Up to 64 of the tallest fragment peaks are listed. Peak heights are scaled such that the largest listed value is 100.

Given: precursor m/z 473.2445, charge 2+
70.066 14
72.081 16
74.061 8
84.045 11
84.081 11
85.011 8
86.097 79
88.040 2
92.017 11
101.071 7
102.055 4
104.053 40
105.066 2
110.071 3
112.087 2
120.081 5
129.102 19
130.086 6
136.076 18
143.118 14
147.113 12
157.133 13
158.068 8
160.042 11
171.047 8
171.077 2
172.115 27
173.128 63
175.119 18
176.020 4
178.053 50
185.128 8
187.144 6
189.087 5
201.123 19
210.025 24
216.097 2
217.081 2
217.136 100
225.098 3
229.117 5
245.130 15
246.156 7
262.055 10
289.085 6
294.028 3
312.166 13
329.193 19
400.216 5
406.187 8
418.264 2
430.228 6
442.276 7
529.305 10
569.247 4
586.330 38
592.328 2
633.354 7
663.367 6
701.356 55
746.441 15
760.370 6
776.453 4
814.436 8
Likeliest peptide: MLDGSIPGR
ID confidence: confident
Other candidates: nothing close
Mods: none; Calculated monoisotopic mass: 944.4750 Da; Precursor mass error: -0.5 ppm; Intensity explained: 54%; Neutral mass: 944.474 Da
Assigned peaks: y_1 175.12; y_3 329.19; y_4 442.28; y_5 529.31; y_6 586.33; y_7 701.36; y_8 814.44; b_2 245.13; y_3-NH3 312.17; a_2 217.14; internal-SI-CO 173.13; internal-SI 201.12; internal-LD 229.12; immonium P 70.07; immonium L/I 86.10; immonium D 88.04; immonium M 104.05; immonium R-NH3 112.09

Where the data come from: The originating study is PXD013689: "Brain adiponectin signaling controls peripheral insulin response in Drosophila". Taxon: Drosophila melanogaster. Experimental condition: material: whole larvae lysate; extract: anti-Myc immunoprecipitation. Protease used: trypsin. The instrument in this experiment was Q Exactive.